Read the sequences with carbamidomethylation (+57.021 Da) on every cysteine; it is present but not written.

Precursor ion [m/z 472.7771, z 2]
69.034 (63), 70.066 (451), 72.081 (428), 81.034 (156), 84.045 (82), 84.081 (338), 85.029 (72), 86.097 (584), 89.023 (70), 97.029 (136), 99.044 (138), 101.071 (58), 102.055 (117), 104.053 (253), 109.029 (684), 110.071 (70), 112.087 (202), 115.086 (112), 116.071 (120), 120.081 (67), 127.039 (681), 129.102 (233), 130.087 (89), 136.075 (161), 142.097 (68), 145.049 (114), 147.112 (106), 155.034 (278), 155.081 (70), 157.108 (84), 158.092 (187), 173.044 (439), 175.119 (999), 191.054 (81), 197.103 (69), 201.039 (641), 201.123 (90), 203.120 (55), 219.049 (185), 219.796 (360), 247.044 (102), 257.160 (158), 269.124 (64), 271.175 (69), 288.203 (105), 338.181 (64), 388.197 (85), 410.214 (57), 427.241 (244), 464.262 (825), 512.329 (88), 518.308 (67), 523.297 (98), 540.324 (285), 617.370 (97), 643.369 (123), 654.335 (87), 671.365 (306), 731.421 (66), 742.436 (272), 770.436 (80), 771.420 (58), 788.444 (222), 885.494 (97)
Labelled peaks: {"72.081": "Imm-V", "86.097": "Imm-L/I", "104.053": "Imm-M", "112.087": "Imm-R-NH3", "157.108": "y1-H2O", "158.092": "y1-NH3", "175.119": "y1", "197.103": "b2-NH3", "257.160": "y2-NH3", "388.197": "y3-NH3", "410.214": "b4-NH3", "427.241": "b4", "464.262": "prec-NH3++", "512.329": "a5", "518.308": "y4", "523.297": "b5-NH3", "540.324": "b5", "643.369": "a6", "654.335": "b6-NH3", "671.365": "b6", "731.421": "y6", "742.436": "a7", "770.436": "b7", "771.420": "y7-NH3", "788.444": "y7"}
Candidates:
- RGNVIMVR (near certain, 99%)
Modifications: none | Molecular formula: C39H73N15O10S | Monoisotopic mass: 943.5386 Da | Precursor error: +1.2 ppm | Matched intensity: 46% | Cleavages seen: 6 of 7 | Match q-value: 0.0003 | Neutral mass: 943.540 Da | Stretches of unproven order: N3-V4

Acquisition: Proteolytic enzyme: trypsin. Recorded with HCD fragmentation (instrument: Q Exactive HF).